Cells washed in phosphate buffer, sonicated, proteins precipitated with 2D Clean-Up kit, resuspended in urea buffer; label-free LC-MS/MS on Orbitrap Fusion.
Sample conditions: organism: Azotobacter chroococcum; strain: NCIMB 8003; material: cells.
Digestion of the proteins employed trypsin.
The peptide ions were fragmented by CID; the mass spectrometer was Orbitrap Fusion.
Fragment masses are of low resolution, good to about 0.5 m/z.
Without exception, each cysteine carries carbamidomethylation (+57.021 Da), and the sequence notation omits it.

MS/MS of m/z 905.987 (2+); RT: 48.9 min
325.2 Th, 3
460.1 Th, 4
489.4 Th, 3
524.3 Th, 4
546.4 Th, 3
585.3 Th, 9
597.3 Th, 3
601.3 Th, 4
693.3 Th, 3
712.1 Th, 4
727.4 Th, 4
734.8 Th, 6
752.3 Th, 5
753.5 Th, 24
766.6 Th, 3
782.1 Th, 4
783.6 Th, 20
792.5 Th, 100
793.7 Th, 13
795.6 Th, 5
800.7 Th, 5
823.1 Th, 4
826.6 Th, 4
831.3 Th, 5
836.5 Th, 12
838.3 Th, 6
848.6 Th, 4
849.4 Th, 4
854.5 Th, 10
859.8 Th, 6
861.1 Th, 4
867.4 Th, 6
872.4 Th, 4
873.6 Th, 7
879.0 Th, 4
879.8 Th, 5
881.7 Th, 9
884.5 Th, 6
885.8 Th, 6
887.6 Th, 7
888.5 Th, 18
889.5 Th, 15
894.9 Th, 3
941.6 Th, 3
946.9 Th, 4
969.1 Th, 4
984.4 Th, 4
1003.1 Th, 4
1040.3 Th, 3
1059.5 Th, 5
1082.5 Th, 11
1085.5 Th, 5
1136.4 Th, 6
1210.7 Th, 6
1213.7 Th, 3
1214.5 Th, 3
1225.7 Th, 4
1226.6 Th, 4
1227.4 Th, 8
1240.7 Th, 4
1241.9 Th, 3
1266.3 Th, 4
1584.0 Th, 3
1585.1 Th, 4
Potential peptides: {"VQPYLQNNTPAPAIER": 0.90}
Molecular formula: C80H127N23O25
Calculated monoisotopic mass: 1809.9373 Da
Matched intensity: 45%
Bonds covered: 7 of 15
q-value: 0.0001
Measured neutral mass: 1809.959 Da
Annotated peaks:
325.2: b3
585.3: y5
601.3: b5
753.5: y7
783.6: y14-H2O++
792.5: y14++
826.6: b7-NH3
836.5: y8-H2O
854.5: y8
1082.5: y10
1210.7: y11
1226.6: b11
1584.0: y14
1585.1: y14 13C